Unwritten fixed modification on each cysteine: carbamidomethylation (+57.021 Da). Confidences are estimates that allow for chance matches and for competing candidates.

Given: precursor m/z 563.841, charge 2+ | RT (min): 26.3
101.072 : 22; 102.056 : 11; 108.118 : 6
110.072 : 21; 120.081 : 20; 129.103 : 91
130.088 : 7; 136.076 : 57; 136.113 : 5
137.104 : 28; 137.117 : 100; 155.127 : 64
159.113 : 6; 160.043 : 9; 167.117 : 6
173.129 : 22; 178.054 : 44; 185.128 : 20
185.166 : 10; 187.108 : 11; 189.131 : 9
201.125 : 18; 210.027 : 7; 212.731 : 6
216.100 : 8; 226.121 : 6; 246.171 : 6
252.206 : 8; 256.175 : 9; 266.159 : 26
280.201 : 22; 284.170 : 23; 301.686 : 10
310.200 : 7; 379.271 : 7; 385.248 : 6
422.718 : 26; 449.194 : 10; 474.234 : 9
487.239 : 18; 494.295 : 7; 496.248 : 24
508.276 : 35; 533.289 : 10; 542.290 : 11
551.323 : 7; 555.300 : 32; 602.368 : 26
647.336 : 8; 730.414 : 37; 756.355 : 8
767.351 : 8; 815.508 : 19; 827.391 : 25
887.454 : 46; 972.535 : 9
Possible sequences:
1) R[Label:13C(6)15N(4)]LPPQQIEK[Label:13C(6)15N(2)] | 99%
Monoisotopic mass: 1125.6625 Da; Share of listed intensity explained: 28%; Cleavages seen: 4 of 8; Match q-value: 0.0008; Source protein: F-actin-capping protein subunit beta (CAPZB, P47756); Residues: 15-23; Order not shown by the fragments: R1-L2, P3-Q5, Q6-I7
Peaks accounted for:
mz,ion
101.072,Imm-Q
102.056,Imm-E
137.117,y1-H2O
155.127,y1
252.206,a2
266.159,y2-H2O
280.201,b2
284.170,y2
301.686,b5++
602.368,b5

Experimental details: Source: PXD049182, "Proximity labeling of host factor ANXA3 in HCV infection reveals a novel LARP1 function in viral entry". Sample details: organism: Homo sapiens; hepatitis C virus; strain: Huh7.5; material: cell lysate streptavidin pull-down; extract: biotinylated proteins, streptavidin enrichment, in-gel trypsin digest. Digestion was done with trypsin. The mass spectrometer used was Q Exactive, with HCD as the fragmentation method.